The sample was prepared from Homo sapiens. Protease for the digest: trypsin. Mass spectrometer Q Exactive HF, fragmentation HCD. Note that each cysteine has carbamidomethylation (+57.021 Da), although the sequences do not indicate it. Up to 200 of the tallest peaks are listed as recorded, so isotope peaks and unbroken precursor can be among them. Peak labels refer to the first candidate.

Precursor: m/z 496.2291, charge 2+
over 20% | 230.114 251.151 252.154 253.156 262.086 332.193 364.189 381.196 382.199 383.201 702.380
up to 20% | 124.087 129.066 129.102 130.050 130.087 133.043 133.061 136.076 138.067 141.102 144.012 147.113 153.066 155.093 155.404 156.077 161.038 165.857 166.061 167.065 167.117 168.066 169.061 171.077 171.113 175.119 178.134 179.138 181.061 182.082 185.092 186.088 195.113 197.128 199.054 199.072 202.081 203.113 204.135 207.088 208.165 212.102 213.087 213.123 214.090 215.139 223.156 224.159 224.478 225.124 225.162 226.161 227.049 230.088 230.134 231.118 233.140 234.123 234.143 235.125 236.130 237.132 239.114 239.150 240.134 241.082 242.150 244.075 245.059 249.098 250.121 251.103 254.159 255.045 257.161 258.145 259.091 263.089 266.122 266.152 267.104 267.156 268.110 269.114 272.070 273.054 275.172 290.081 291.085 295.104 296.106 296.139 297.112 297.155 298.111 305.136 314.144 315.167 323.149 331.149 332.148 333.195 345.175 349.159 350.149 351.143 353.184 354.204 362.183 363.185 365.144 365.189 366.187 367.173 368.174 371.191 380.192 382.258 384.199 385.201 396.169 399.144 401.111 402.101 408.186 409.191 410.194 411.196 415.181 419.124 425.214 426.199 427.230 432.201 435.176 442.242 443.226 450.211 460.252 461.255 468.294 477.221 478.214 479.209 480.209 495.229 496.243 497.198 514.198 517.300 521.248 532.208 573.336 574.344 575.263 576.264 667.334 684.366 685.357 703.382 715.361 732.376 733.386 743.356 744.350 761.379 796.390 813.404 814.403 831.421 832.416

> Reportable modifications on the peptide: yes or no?
No, nothing to report.

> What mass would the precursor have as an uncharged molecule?
With 1.00728 as the proton mass, (m/z − 1.00728) × 2 = 990.444 Da.

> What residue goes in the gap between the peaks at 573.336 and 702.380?
The gap is 129.044, which matches glutamate (E), residue mass 129.043.

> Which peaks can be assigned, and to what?
147.113: y1 +K, 275.172: y2 +Q, 332.193: y3 +G, 460.252: y4 +Q, 573.336: y5 +L, 702.380: y6 +E, 831.421: y7 +E, 290.081: b2 +CE, 419.124: b3 +E, 532.208: b4 +L, 129.102: y1-H2O, 130.087: y1-NH3, 257.161: y2-H2O, 258.145: y2-NH3, 315.167: y3-NH3, 442.242: y4-H2O, 443.226: y4-NH3, 684.366: y6-H2O, 685.357: y6-NH3, 813.404: y7-H2O, 272.070: b2-H2O, 401.111: b3-H2O, 514.198: b4-H2O, 133.043: a1, 262.086: a2, 314.144: internal QGQ, 353.184: internal ELQ-H2O, 371.191: internal ELQ, 427.230: internal LQGQ, 263.089: a2 iso1, 291.085: b2 iso1, 333.195: y3 iso1, 461.255: y4 iso1, 574.344: y5 iso1, 703.382: y6 iso1, 814.403: y7-H2O iso1

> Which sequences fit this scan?
CEELQGQK 0.99

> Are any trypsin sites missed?
None.

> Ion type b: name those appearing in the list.
b2, b3 and b4.

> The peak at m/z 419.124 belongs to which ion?
The annotation at m/z 419.124 is b3, which stands for the first 3 residues (CEE), charge 1+.